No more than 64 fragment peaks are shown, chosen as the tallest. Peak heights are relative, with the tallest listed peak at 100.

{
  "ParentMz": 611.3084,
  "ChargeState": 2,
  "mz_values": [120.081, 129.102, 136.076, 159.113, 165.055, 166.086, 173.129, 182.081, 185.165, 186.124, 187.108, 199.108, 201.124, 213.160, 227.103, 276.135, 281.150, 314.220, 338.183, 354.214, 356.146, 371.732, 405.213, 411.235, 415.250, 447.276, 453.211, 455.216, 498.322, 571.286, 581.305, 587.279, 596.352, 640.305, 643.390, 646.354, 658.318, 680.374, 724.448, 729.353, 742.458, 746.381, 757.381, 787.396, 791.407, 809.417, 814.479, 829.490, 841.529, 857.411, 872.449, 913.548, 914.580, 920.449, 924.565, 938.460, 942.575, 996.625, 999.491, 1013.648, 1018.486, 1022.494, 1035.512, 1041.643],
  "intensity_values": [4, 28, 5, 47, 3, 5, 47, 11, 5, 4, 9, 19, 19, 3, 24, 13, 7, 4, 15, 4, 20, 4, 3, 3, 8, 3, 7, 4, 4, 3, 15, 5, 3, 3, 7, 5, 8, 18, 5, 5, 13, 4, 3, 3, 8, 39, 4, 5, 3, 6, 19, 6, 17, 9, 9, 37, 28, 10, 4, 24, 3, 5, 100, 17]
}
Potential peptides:
1) SVPEEVKDRY - confident, 99%
Mods: none
Monoisotopic mass: 1220.6037 Da
Error: -1.2 ppm
Matched intensity: 50%
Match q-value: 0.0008
Protein: Sodium/potassium-transporting ATPase subunit beta-1 (nkb-1, Q93235)
Organism: Caenorhabditis elegans
Termini: one end was not made by the enzyme
Order taken from the database: S1-V2
Marked peaks:
136.08,imm. Y
159.11,a2
182.08,y1
187.11,b2
199.11,int(PE-28)
227.10,int(PE)
338.18,y2
356.15,int(PEE)
405.21,y6^2
453.21,y3
455.22,int(VPEE)
581.31,y4
680.37,y5
791.41,y6-18
809.42,y6
920.45,y7-18
938.46,y7
1018.49,y8-17
1035.51,y8

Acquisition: The sample was prepared from Caenorhabditis elegans. Experimental condition: strain: syp-4::ha(ie29); gfp::cosa-1(meIs8); genotype: HA-tagged SYP-4, GFP-tagged COSA-1; material: meiotic nuclei from germline; time: young adult (48 hours after L1); medium: peptone-enriched nematode growth medium with E. coli OP50; treatment: bait: anti-HA antibody (SYP-4::HA); extract: anti-HA immunoprecipitation, in-gel digestion. Proteolysis: chymotrypsin.